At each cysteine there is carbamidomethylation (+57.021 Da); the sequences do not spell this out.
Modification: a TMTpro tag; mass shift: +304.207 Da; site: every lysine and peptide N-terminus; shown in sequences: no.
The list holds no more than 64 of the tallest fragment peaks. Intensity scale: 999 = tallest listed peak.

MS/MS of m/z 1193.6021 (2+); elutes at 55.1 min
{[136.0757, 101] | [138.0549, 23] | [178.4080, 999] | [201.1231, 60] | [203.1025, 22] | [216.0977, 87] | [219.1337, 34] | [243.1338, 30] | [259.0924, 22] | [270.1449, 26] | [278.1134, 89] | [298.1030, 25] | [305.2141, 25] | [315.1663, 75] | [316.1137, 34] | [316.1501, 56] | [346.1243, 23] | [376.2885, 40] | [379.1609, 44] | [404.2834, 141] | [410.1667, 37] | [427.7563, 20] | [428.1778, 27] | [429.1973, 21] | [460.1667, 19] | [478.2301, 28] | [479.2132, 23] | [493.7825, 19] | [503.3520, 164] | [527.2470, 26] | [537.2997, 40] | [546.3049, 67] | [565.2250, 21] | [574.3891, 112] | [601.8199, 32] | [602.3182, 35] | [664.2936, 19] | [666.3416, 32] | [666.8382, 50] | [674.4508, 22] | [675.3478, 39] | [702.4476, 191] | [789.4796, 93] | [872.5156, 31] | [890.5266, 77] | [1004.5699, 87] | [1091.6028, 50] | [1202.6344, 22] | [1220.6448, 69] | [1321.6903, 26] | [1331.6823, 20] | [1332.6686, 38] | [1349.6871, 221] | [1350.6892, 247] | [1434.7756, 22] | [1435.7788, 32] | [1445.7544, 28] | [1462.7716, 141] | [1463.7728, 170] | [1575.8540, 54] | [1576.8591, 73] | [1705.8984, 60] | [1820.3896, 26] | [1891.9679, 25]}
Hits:
#1 VVAQSTNSEEIIEGEYNTV (prob. 99%)
Formula: C96[13C]7H165N23[15N]2O39; Monoisotopic mass: 2385.1872 Da; Error: +1.0 ppm; Share of listed intensity explained: 65%; Taxon: Homo sapiens; Peptide ends: one end was not made by the enzyme; Order taken from the database: E13-N17, T18-V19
Peak annotations: Y immonium 136.0757 | y2-H2O 201.1231 | int QS 216.0977 | y2 219.1337 | int EI 243.1338 | int EE 259.0924 | int YN 278.1134 | int EGE-H2O 298.1030 | tag ion 305.2141 | y3-H2O 315.1663 | int EGE 316.1137 | y3-NH3 316.1501 | int SEE 346.1243 | a1 376.2885 | int YNT 379.1609 | b1 404.2834 | int IEGE 429.1973 | int NSEE 460.1667 | y4-H2O 478.2301 | y4-NH3 479.2132 | b2 503.3520 | b3 574.3891 | y6-H2O 664.2936 | a4 674.4508 | b4 702.4476 | b5 789.4796 | b6-H2O 872.5156 | b6 890.5266 | b7 1004.5699 | b8 1091.6028 | b9-H2O 1202.6344 | b9 1220.6448 | a10 1321.6903 | b10-H2O 1331.6823 | b10-NH3 1332.6686 | b10 1349.6871 | b10 M+1 1350.6892 | a11 1434.7756 | a11 M+1 1435.7788 | b11-NH3 1445.7544 | b11 1462.7716 | b11 M+1 1463.7728 | b12 1575.8540 | b12 M+1 1576.8591

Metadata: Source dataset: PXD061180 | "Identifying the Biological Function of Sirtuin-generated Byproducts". Origin (species): Homo sapiens. The sample: strain: HCT116; material: cell lysate; extract: soluble fraction after 48-58 °C heat gradient; multiplexed treatments: water control, O-acetyl-ADP-ribose, ADP-ribose, nicotinamide, NAD, AMP (1 mM each). Protease used: trypsin. Spectra were acquired by HCD fragmentation; the instrument was Orbitrap Fusion Lumos.